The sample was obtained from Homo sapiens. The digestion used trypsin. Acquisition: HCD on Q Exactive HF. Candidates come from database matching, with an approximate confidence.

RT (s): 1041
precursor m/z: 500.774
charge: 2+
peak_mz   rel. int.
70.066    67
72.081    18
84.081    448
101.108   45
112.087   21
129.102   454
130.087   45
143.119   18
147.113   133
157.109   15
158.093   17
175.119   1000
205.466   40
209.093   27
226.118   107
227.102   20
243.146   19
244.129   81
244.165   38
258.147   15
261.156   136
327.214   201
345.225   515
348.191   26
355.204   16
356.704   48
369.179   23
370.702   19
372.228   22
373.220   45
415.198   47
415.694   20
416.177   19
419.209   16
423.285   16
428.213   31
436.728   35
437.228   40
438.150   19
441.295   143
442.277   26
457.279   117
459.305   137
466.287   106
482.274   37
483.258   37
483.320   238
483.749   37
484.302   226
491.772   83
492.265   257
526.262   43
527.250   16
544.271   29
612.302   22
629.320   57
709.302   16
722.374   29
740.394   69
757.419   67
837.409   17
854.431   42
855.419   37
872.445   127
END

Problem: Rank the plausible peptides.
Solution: KDKD(+57.02)PVNK
How sure: probable
Also possible: none

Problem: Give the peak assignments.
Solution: 70.066 [imm. P]; 72.081 [imm. V]; 84.081 [imm. K-NH3]; 101.108 [a1]; 129.102 [y1-H2O]; 130.087 [y1-NH3]; 147.113 [y1]; 226.118 [b2-H2O]; 227.102 [b2-NH3]; 243.146 [y2-H2O]; 244.129 [b2]; 261.156 [y2]; 369.179 [internal D(+57.02)PV]; 370.702 [b6(2+)]; 372.228 [b3]; 416.177 [internal DKD(+57.02)]; 419.209 [b7-NH3(2+)]; 428.213 [y7-NH3(2+)]; 436.728 [y7(2+)]; 437.228 [y7(2+) iso1]; 457.279 [y4]; 491.772 [precursor-H2O(2+)]; 492.265 [precursor-NH3(2+)]; 526.262 [b4-H2O]; 527.250 [b4-NH3]; 544.271 [b4]; 612.302 [y5-NH3]; 629.320 [y5]; 722.374 [b6-H2O]; 740.394 [b6]; 757.419 [y6]; 837.409 [b7-NH3]; 854.431 [b7]; 855.419 [y7-NH3]; 872.445 [y7]